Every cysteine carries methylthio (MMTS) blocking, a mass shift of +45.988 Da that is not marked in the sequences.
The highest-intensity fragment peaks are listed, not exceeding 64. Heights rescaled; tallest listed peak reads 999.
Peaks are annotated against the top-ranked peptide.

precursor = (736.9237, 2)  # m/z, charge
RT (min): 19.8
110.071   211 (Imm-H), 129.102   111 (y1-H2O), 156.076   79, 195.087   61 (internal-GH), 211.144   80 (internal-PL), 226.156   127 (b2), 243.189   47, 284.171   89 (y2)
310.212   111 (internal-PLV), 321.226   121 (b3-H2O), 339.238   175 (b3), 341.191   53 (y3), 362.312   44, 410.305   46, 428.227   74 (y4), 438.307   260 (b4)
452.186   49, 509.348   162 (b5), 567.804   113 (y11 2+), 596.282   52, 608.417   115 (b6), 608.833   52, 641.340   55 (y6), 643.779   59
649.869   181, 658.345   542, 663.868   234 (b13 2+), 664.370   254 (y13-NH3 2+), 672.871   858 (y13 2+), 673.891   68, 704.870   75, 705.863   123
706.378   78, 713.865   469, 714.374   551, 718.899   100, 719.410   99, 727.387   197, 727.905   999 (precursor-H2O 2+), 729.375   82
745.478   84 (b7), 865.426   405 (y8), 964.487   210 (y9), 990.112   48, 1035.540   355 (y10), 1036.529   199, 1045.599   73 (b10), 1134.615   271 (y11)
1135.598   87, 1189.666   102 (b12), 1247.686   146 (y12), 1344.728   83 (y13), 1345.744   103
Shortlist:
  KPLVAVHSNVSGHK | confident, 99%
Elemental formula: C65H109N21O18; Mass error: +4.7 ppm; Matched intensity: 64%; Bond coverage: 12 of 13; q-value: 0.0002; Protein: Malonyl-CoA-acyl carrier protein transacylase (Mcat, D3ZPF2); Location: 289-302; Stretches of unproven order: N9-V10

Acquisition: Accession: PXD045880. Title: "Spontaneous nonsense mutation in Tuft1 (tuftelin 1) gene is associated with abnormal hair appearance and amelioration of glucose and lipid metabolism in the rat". This sample is of Rattus norvegicus origin. Liver powder solubilised in 1% SDS, reduced with TCEP, alkylated with MMTS, SP4 cleanup, Lys-C/trypsin digestion, C18 desalting; 50 cm C18 nanoLC, 120 min gradient, Orbitrap Exploris 480 DDA with FAIMS (-40/-60 V). Digestion was done with trypsin. Fragmentation was carried out by HCD, with Orbitrap Exploris 480 as the instrument.